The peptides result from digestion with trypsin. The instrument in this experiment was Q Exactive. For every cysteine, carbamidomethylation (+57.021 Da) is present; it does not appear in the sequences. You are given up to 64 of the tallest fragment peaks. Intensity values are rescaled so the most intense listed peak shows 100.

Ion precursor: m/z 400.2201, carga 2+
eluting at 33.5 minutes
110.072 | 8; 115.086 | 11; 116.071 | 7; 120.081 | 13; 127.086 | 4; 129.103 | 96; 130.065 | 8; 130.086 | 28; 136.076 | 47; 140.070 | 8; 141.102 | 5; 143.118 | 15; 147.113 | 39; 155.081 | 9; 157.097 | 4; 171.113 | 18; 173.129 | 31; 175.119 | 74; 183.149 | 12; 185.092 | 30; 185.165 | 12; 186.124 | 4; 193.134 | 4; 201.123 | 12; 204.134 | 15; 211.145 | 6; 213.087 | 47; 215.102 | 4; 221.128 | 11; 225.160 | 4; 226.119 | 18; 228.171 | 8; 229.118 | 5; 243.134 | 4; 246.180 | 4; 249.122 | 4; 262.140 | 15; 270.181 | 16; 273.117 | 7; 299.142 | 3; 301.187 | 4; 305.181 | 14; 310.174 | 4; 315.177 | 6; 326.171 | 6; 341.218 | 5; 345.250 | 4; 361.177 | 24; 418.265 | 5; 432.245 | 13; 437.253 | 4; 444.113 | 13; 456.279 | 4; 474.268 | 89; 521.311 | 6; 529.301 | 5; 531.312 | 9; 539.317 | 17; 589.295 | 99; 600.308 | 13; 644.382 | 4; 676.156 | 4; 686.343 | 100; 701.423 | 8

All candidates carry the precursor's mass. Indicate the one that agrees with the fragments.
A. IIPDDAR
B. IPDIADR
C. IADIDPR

B
Matches (b and y ions) = 3 for A, 6 for B and 2 for C.

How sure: 0.99
Peak identities:
y6 686.343
y5 589.295
y4 474.268
y1 175.119
a2 183.149
y2-NH3 273.117
b2 211.145
b3 326.171
b2-H2O 193.134
Probably co-isolated: VGLVAVDK, charge 2, m/z 400.75; its peaks: y1 147.113, b2 157.097, y2 262.140, b3 270.181, y4 432.245, y5 531.312, y7 701.423